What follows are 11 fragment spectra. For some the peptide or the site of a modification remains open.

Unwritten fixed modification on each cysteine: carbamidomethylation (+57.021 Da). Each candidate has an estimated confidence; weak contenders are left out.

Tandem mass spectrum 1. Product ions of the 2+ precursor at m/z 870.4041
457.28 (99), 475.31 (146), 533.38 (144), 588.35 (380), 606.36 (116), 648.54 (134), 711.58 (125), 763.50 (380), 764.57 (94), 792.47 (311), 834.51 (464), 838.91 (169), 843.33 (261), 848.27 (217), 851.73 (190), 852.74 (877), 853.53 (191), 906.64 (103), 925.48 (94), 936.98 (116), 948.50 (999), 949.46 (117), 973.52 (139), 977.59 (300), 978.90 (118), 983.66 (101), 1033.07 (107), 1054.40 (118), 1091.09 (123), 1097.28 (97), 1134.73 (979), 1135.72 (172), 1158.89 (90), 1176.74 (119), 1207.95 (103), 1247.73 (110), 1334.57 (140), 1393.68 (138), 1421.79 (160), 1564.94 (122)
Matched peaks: 475.31 = b4-H2O, 533.38 = y4, 588.35 = b5-H2O, 606.36 = b5, 648.54 = y5, 711.58 = y12++, 763.50 = y6, 764.57 = y6 iso1, 792.47 = b6, 834.51 = y7, 906.64 = b7, 948.50 = y8, 949.46 = y8 iso1, 977.59 = b8, 1134.73 = y9, 1135.72 = y9 iso1, 1247.73 = y10, 1393.68 = b11, 1421.79 = y12
Sequence: [+42.0106]-IYSSLWNADDWATR
Conf.: 45%
Also possible: [+42.0106]-LYSSLWNADDWATR (confidence 45%); other (confidence 10%)

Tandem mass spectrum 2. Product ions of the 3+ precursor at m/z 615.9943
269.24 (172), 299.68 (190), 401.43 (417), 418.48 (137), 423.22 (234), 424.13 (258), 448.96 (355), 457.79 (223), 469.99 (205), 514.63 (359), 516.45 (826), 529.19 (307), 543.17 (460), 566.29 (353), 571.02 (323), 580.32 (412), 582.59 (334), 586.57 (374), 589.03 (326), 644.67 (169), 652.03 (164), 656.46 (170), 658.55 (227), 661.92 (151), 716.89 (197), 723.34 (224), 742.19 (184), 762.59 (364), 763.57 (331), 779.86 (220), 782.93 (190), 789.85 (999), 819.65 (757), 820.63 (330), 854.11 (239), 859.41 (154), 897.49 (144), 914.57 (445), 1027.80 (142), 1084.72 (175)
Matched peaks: 269.24 = b2, 401.43 = y3, 423.22 = b4-H2O, 448.96 = b8-H2O++, 457.79 = b8++, 514.63 = b9++, 516.45 = y4, 543.17 = b10++, 723.34 = b13++, 762.59 = y6, 779.86 = b14++, 789.85 = y14++, 819.65 = y7, 820.63 = y7 iso1, 854.11 = y15++, 897.49 = b8-NH3, 914.57 = b8, 1084.72 = b10
Sequence: [+26.0157]-LEGDRESTLGFVDLLR
Conf.: 85%
Also possible: other (confidence 15%)
Residues the ladder does not order: G3-T8, F11-V12, L15-R16

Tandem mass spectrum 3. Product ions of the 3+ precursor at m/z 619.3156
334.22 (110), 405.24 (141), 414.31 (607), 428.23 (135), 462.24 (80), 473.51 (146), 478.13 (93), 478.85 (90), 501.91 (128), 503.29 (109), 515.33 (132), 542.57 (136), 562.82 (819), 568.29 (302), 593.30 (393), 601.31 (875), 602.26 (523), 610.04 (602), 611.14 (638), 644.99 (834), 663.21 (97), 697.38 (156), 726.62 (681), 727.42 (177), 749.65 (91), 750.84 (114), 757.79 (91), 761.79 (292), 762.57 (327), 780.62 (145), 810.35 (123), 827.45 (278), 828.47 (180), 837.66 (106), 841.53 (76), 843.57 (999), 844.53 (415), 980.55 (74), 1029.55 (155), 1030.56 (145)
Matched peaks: 334.22 = b3, 405.24 = b4, 414.31 = y7++ or y3-NH3, 478.13 = y8++, 515.33 = b9++, 562.82 = y14+++, 568.29 = b5, 644.99 = y11++, 726.62 = y12++, 761.79 = y13++, 810.35 = y7-NH3, 827.45 = y7, 828.47 = y7 iso1, 841.53 = b15++, 843.57 = y14++, 1029.55 = b9
Sequence: GIYAYGFEKPS[+27.9949]AIQQR
Conf.: 80%
Also possible: other (confidence 20%)

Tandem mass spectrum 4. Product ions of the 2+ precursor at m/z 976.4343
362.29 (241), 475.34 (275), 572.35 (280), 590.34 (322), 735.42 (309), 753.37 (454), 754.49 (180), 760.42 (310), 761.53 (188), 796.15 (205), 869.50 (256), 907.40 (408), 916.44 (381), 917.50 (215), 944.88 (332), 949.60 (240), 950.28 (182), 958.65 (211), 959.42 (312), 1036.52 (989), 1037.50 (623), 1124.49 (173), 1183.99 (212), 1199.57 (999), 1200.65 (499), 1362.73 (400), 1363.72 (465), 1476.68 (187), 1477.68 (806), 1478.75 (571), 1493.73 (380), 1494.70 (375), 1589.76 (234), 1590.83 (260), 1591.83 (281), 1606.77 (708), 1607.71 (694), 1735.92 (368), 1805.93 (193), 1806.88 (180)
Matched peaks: 362.29 = b3, 475.34 = b4, 572.35 = b5-H2O, 590.34 = b5, 735.42 = b6-H2O, 753.37 = b6, 754.49 = b6 iso1, 760.42 = y7, 761.53 = y7 iso1, 796.15 = y13++, 869.50 = y14++, 907.40 = y8, 916.44 = b7, 917.50 = b7 iso1, 1036.52 = y9, 1037.50 = y9 iso1, 1199.57 = y10, 1200.65 = y10 iso1, 1362.73 = y11, 1477.68 = y12, 1478.75 = y12 iso1, 1493.73 = b12, 1494.70 = b12 iso1, 1590.83 = y13, 1591.83 = y13 iso1, 1606.77 = b13, 1607.71 = b13 iso1, 1805.93 = b15, 1806.88 = b15 iso1
Sequence: [+42.0106]-TAFIDYYEM[+15.9949]DDALQAK
Conf.: 85%
Also possible: other (confidence 15%)
Residues the ladder does not order: T1-A2, D10-A12, Q14-A15

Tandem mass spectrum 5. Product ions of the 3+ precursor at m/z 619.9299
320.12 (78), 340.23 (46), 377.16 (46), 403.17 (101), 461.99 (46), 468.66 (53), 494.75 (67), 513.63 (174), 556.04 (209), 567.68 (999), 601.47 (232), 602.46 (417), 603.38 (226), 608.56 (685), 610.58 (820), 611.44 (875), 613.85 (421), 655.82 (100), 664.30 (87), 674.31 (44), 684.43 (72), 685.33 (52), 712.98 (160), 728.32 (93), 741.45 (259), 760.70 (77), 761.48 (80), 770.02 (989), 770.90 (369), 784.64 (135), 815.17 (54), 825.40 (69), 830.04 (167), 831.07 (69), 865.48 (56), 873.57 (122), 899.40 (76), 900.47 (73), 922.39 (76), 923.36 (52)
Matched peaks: 320.12 = b2, 377.16 = b3, 403.17 = y5, 461.99 = y11++, 468.66 = b10++, 494.75 = y18+++, 513.63 = y19+++, 613.85 = p-H2O+++, 664.30 = b15++, 684.43 = y16++, 712.98 = y17++, 728.32 = b16++, 741.45 = y18++, 770.02 = y19++, 865.48 = y10, 922.39 = y11, 923.36 = y11 iso1
Sequence: [+27.9949]-YQGGGGHGGHGGGGYQGGGGR
Conf.: 80%
Also possible: other (confidence 20%)

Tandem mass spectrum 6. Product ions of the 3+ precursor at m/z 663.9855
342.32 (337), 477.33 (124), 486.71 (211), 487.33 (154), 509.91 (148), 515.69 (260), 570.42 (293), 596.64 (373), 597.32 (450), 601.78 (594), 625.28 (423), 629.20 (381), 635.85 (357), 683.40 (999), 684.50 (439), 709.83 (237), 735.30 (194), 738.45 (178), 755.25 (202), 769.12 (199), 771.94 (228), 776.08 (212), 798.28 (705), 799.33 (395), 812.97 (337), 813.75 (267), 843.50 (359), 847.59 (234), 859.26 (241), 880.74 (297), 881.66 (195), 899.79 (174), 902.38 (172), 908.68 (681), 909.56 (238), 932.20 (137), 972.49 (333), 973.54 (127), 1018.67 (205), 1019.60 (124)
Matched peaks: 342.32 = y6++, 486.71 = b8++, 509.91 = y9++, 515.69 = b9++ or y4, 570.42 = b5, 596.64 = b10++, 683.40 = y6, 684.50 = y6 iso1, 738.45 = b13++, 798.28 = y7, 799.33 = y7 iso1, 843.50 = b7, 859.26 = b15++, 908.68 = b16++, 972.49 = b8, 973.54 = b8 iso1, 1018.67 = y9, 1019.60 = y9 iso1
Sequence: RSNPDSWEGYDPAQLVR
Conf.: 99%
Peptide ends: one end was not made by the enzyme
Residues the ladder does not order: R1-D5, S6-W7, G9-Y10, P12-A13, Q14-L15

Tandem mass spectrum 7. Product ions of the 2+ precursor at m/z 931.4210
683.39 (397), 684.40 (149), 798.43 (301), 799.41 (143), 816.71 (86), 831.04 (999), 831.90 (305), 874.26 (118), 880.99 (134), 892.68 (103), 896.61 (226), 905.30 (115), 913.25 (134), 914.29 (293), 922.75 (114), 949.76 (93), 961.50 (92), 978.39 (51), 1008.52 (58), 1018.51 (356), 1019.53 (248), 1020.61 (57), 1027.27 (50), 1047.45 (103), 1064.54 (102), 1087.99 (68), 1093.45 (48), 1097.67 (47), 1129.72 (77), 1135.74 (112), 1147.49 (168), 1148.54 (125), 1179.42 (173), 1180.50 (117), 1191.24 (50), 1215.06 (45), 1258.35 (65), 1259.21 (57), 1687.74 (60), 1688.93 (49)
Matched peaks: 683.39 = y6, 684.40 = y6 iso1, 798.43 = y7, 799.41 = y7 iso1, 922.75 = p-H2O++, 961.50 = y8, 1018.51 = y9, 1019.53 = y9 iso1, 1047.45 = b9-NH3, 1147.49 = y10, 1148.54 = y10 iso1, 1179.42 = b10, 1180.50 = b10 iso1, 1258.35 = b11-H2O, 1259.21 = b11-H2O iso1, 1687.74 = b15, 1688.93 = b15 iso1
Sequence: [+27.9949]-SNPDSWEGYDPAQLVR
Conf.: 20%
Also possible: SNPDS[+27.9949]WEGYDPAQLVR (confidence 15%); other (confidence 65%)

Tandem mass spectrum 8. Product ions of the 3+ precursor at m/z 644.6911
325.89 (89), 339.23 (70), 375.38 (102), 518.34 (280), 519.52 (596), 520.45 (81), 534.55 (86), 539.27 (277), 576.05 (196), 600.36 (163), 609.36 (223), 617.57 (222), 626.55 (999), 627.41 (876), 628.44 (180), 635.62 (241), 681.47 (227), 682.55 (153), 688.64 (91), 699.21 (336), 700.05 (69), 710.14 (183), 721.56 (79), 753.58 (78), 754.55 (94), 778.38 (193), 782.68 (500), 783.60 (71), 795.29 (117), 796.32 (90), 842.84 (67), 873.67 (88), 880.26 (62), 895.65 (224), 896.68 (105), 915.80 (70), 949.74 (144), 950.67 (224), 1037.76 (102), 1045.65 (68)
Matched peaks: 518.34 = y4, 519.52 = b10++, 539.27 = b5, 576.05 = b11++, 609.36 = b6-NH3, 617.57 = b12-H2O++, 626.55 = b12++ or b6, 681.47 = y5, 688.64 = y12-H2O++, 699.21 = b13-H2O++, 721.56 = b7-H2O, 782.68 = y6, 783.60 = y6 iso1, 795.29 = y14-H2O++, 895.65 = y7, 896.68 = y7 iso1, 1037.76 = b10
Sequence: [+26.0157]-EAVNVSLANLLTYPFVR
Conf.: 35%
Also possible: other (confidence 65%)

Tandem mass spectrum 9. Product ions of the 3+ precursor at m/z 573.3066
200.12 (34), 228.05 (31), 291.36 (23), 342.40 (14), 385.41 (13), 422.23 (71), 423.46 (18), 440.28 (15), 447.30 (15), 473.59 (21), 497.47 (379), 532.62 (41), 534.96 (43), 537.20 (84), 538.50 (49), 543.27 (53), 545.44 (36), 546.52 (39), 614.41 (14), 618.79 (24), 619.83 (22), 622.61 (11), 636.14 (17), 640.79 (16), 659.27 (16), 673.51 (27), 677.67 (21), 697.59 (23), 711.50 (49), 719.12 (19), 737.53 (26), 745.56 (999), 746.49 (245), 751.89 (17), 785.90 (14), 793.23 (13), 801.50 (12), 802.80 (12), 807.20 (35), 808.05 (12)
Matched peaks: 200.12 = a3, 228.05 = b3, 422.23 = b5, 497.47 = y13+++, 543.27 = b11++, 673.51 = b13++, 737.53 = b14++, 745.56 = y6 or y13++
Sequence: VAGHGCFGVSLM[+15.9949]LKPK selected as M+1
Conf.: 30%
Also possible: other (confidence 70%)

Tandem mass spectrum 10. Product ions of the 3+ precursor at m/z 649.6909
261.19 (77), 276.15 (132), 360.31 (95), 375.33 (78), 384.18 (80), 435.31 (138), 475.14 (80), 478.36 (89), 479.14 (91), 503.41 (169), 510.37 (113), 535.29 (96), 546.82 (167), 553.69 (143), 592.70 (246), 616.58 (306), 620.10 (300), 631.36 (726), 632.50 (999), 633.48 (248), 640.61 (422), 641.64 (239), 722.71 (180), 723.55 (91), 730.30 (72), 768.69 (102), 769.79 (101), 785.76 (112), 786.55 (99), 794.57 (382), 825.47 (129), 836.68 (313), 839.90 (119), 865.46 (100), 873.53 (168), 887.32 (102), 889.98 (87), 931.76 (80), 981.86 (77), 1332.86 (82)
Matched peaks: 261.19 = b2, 276.15 = y2, 360.31 = b3, 375.33 = y3, 503.41 = y4, 616.58 = y5, 785.76 = y14-H2O++, 794.57 = y14++, 836.68 = b15++, 887.32 = b16++, 931.76 = y8
Sequence: FLVPPSDFLTDVLQVTR
Conf.: 99%
Peptide ends: one end was not made by the enzyme
Residues the ladder does not order: F1-L2, P4-L9, T10-V12

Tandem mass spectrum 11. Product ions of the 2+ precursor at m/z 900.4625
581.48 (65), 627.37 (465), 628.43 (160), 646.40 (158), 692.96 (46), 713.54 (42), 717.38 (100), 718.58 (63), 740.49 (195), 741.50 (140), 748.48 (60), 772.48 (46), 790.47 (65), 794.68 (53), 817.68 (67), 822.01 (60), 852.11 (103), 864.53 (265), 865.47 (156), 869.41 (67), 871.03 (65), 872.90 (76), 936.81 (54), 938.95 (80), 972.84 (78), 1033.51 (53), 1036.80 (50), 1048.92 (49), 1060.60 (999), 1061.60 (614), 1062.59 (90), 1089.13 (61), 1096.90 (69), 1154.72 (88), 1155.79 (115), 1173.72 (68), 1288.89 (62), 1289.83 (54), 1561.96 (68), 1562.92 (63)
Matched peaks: 627.37 = b6, 646.40 = y5, 717.38 = y6, 740.49 = b7, 772.48 = y14-H2O++, 864.53 = y7, 865.47 = y7 iso1, 1060.60 = y9, 1061.60 = y9 iso1, 1154.72 = b11, 1155.79 = y10-H2O, 1173.72 = y10, 1561.96 = y14, 1562.92 = y14 iso1
Sequence: [+26.0157]-VLGSEDLPVFALQDDR
Conf.: 40%
Also possible: other (confidence 60%)

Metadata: The biological material was derived from Arabidopsis thaliana. Peptides were produced with trypsin as the protease. Data were collected on LTQ Orbitrap Velos. The fragment scans are low resolution (about ±0.5 m/z).